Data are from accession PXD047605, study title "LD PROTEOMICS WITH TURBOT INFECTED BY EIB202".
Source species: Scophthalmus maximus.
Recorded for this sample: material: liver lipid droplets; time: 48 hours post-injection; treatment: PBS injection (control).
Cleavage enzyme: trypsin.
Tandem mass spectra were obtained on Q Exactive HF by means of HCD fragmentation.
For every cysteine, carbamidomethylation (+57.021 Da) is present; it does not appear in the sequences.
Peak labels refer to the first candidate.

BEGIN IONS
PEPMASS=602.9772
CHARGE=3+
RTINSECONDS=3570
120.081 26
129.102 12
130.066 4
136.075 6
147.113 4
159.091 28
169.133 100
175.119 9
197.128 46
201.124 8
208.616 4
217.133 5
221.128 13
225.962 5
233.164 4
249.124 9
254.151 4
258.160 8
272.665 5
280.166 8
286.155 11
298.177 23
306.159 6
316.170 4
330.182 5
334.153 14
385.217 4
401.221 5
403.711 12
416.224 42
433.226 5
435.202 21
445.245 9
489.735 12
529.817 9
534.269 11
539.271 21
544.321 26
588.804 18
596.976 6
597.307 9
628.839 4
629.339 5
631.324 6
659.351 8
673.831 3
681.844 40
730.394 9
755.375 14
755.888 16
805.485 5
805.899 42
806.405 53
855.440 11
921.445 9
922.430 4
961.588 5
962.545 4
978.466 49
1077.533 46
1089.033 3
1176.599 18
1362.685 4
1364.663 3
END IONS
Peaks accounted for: 175.119 -> y(1), 416.224 -> y(4), 208.616 -> y(4) 2+, 544.321 -> y(5), 272.665 -> y(5) 2+, 659.351 -> y(6), 330.182 -> y(6) 2+, 403.711 -> y(7) 2+, 921.445 -> y(8), 978.466 -> y(9), 489.735 -> y(9) 2+, 1077.533 -> y(10), 539.271 -> y(10) 2+, 1176.599 -> y(11), 588.804 -> y(11) 2+, 1362.685 -> y(12), 681.844 -> y(12) 2+, 755.375 -> y(13) 2+, 805.899 -> y(14) 2+, 855.440 -> y(15) 2+, 197.128 -> b(2), 298.177 -> b(3), 445.245 -> b(4), 631.324 -> b(5), 730.394 -> b(6), 280.166 -> b(3)-H2O, 169.133 -> a(2), 596.976 -> p-H2O 3+, 597.307 -> p-NH3 3+, 201.124 -> int. VT, 221.128 -> int. TF-CO, 249.124 -> int. TF, 258.160 -> int. WV-CO, 286.155 -> int. WV, 306.159 -> int. FW-CO, 334.153 -> int. FW, 433.226 -> int. FWV, 435.202 -> int. TFW, 534.269 -> int. VTFW, 120.081 -> imm F, 159.091 -> imm W, 806.405 -> y(14) 2+ 13C
Likeliest peptide: PVTFWVVGDFDKPSGR
Confidence in the match: 99%
Modifications: none; Share of listed intensity explained: 87%; Bonds covered: 13 of 15